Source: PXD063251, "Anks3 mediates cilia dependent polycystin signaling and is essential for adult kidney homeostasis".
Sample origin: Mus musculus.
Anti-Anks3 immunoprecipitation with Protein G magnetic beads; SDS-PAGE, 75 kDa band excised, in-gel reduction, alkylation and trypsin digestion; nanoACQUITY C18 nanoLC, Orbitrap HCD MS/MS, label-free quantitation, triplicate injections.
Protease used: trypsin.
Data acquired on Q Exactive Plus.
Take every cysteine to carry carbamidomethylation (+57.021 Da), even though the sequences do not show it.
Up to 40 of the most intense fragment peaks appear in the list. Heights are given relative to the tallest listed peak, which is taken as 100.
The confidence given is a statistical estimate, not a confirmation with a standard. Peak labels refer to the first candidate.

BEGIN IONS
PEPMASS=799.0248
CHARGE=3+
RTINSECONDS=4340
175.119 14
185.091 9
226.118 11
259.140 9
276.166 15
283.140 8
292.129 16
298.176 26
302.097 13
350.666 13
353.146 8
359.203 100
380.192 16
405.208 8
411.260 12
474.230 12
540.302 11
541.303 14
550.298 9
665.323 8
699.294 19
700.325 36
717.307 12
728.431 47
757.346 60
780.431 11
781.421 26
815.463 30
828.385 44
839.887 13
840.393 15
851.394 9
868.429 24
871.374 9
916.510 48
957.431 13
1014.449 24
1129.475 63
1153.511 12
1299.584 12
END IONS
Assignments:
| m/z | ion |
|---|---|
| 175.119 | y1 +R |
| 359.203 | y3 +PS |
| 474.230 | y4 +D |
| 700.325 | y6 +PE |
| 350.666 | y6 2+ |
| 757.346 | y7 +G |
| 828.385 | y8 +A |
| 957.431 | y9 +E |
| 1014.449 | y10 +G |
| 1129.475 | y11 +N[+0.9840] |
| 1299.584 | y13 +GL |
| 839.887 | y17 2+ |
| 717.307 | b8 |
| 871.374 | b10 +PG |
| 1153.511 | b13 +PQG |
| 699.294 | b8-H2O |
| 185.091 | PS internal |
| 226.118 | PQ internal |
| 283.140 | GPQ internal |
| 302.097 | GDE internal |
| 380.192 | PGPQ internal |
| 550.298 | PGPQGL internal |
| 840.393 | y17 2+ isotope |
Call: SGIGTGDEPGPQGLN[+0.9840]GEAGPEDPSR, probability 99%
Mods: deamidation on N15 | Calculated monoisotopic mass: 2394.0571 Da | Mass error: -1.9 ppm | Matched intensity: 62% | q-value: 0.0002 | Protein match: Protein phosphatase 1G (Ppm1g, Q61074) | Residues: 173-197 | Protein's organism: Mus musculus | Neutral mass: 2394.053 Da